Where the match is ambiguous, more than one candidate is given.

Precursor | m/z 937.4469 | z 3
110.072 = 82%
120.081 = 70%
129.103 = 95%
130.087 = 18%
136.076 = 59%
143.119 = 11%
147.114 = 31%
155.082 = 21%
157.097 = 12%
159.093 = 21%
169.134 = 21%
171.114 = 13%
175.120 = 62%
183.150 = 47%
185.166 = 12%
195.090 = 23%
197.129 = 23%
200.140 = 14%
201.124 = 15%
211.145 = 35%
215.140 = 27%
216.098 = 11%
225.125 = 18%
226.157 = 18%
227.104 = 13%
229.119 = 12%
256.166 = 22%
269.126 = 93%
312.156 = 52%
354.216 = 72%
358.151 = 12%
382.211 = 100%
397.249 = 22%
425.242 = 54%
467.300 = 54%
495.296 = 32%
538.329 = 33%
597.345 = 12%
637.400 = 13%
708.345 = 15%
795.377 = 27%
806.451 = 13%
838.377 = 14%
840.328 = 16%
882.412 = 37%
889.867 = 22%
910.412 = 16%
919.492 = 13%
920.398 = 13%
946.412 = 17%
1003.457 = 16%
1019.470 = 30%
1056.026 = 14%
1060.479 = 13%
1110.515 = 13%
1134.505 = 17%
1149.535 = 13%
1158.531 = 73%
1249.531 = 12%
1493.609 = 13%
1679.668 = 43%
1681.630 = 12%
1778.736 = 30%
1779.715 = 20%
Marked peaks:
175.12  y1 +R
708.35  y6
795.38  y7 +S
882.41  y8 +S
1019.47  y9 +H
1134.51  y10 +D
1249.53  y11 +D
1493.61  y13 +DE
1679.67  y15 +GE
840.33  y15(2+)
1778.74  y16 +V
889.87  y16(2+)
946.41  y17(2+) +I
1060.48  y19(2+) +DI
1158.53  y21(2+) +PV
211.15  b2 +IP
382.21  b4 +GN
495.30  b5 +I
806.45  b8 +PVD
1149.54  y21-H2O(2+)
183.15  a2
354.22  a4
467.30  a5
129.10  internal VG-CO
155.08  internal PG
157.10  internal VG
169.13  internal PV-CO
197.13  internal PV
201.12  internal DI-CO
229.12  internal DI
269.13  internal PGN
312.16  internal PVD
425.24  internal IPVD
538.33  internal PVDII
637.40  internal PVDIIV
110.07  imm(H)
120.08  imm(F)
Peptide: IPGNIPVDIIVGEDEDDHSSSGQNFR, probability 99%
Elemental formula: C119H184N34O45; Calculated monoisotopic mass: 2809.3155 Da; Precursor mass error: +1.2 ppm; Share of listed intensity explained: 74%; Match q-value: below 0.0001

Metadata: Proteins were subjected to digestion with trypsin. Tandem mass spectra were obtained by HCD.